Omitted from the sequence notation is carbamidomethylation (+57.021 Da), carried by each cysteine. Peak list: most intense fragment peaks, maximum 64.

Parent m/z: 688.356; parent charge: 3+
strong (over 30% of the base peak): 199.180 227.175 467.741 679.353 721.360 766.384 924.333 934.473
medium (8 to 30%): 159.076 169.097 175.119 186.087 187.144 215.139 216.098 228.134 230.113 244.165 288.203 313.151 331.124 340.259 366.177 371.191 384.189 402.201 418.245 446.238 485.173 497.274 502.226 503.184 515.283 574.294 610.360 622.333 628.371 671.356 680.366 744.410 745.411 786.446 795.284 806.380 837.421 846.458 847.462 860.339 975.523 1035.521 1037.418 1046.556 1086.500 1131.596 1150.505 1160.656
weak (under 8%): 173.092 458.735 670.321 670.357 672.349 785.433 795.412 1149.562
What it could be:
#1 SAATALIGQTNTPASGGAK(+27.99)YR 0.90
Calculated monoisotopic mass: 2062.0443 Da
Matched intensity: 42%
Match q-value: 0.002
Measured neutral mass: 2062.046 Da
Peak labels:
175.119: y(1)
622.333: y(5)
679.353: y(6)
766.384: y(7)
837.421: y(8)
934.473: y(9)
467.741: y(9)++
1035.521: y(10)
1149.562: y(11)
159.076: b(2)
230.113: b(3)
402.201: b(5)
515.283: b(6)
628.371: b(7)
458.735: y(9)-H2O++
313.151: b(4)-H2O
384.189: b(5)-H2O
497.274: b(6)-H2O
610.360: b(7)-H2O
186.087: int. GGA
216.098: int. ASG

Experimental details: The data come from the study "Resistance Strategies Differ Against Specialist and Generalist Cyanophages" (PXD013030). The sample: organism: Synechococcus; treatment: cyanophage infection. Proteolytic enzyme: trypsin. Peptides were fragmented with HCD and the spectra were recorded on Q Exactive.